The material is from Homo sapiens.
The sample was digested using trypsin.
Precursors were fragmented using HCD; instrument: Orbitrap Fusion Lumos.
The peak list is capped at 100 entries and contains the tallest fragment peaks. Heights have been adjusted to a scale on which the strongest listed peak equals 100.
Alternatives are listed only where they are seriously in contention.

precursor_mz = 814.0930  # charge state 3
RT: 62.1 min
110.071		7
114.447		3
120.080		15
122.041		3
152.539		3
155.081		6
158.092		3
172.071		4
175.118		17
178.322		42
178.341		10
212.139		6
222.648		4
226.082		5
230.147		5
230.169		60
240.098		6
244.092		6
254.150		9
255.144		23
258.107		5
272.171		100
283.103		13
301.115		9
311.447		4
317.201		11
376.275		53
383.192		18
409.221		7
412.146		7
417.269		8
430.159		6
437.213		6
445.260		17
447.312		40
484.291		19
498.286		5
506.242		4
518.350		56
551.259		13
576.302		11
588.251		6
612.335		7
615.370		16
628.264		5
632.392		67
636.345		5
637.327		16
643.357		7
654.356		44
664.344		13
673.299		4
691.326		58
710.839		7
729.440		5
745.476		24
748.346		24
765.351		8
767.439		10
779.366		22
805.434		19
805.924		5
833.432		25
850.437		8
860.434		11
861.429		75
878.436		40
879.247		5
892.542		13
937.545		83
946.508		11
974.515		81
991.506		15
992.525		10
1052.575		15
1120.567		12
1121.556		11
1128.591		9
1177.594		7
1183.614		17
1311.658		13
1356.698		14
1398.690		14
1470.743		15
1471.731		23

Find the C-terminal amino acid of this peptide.
K, lysine.

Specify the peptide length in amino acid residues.
The peptide has 20 residues.

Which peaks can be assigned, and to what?
376.275 (y(1) +K[+229.1629]) | 447.312 (y(2) +A) | 518.350 (y(3) +A) | 632.392 (y(4) +N) | 745.476 (y(5) +I) | 892.542 (y(6) +F) | 437.213 (b(4)) | 551.259 (b(5) +N) | 664.344 (b(6) +I) | 779.366 (b(7) +D) | 878.436 (b(8) +V) | 991.506 (b(9) +L) | 1120.567 (b(10) +E) | 1177.594 (b(11) +G) | 710.839 (b(13)^2 +NE) | 615.370 (y(4)-NH3) | 860.434 (b(8)-H2O) | 409.221 (a(4)) | 636.345 (a(6)) | 850.437 (a(8)) | 283.103 (int(EGN-H2O)) | 301.115 (int(EGN)) | 430.159 (int(EGNE)) | 110.071 (Imm-H) | 120.080 (Imm-F) | 230.169 (cleaved tag)

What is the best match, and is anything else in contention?
  LGEHNIDVLEGNEQFINAAK[+229.1629] (prob. 0.99)